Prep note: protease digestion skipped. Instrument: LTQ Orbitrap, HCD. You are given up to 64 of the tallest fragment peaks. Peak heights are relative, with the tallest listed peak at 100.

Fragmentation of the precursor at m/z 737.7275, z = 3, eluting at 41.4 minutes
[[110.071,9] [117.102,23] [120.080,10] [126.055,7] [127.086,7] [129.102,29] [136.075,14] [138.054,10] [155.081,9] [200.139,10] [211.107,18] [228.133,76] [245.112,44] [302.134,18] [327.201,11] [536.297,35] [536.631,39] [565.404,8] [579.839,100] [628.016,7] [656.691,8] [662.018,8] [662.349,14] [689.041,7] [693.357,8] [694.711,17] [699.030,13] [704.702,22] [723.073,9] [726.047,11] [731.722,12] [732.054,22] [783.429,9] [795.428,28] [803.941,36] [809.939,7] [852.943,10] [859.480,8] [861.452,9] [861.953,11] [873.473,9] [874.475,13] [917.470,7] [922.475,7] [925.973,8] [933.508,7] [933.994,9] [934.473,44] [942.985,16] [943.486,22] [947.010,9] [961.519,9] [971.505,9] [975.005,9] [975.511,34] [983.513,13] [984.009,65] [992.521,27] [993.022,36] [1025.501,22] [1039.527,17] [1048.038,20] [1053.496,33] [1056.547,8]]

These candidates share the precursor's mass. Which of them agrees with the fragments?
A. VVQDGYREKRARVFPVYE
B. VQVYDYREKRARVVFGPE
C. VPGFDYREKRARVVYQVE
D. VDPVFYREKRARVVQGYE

Candidate B: VQVYDYREKRARVVFGPE.

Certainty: confident
Peak annotations:
immonium F 120.080
internal GP-CO 127.086
immonium Y 136.075
internal GP 155.081
a2 200.139
b2-NH3 211.107
b2 228.133
y2 245.112
y3 302.134
b3 327.201
y10^2 579.839
y16^3 662.018
y16^3+i 662.349
y17^3 704.702
precursor-H2O^3 731.722
precursor-NH3^3 732.054
y13-NH3^2 795.428
y13^2 803.941
y14-NH3^2 852.943
y14^2 861.452
y14^2+i 861.953
b14-NH3^2 873.473
y8 874.475
y15-NH3^2 934.473
y15^2 942.985
y15^2+i 943.486
b15-NH3^2 947.010
b16-NH3^2 975.511
y16-H2O^2 983.513
y16-NH3^2 984.009
y16^2 992.521
y16^2+i 993.022
a8 1025.501
y17-NH3^2 1048.038
b8 1053.496
y17^2 1056.547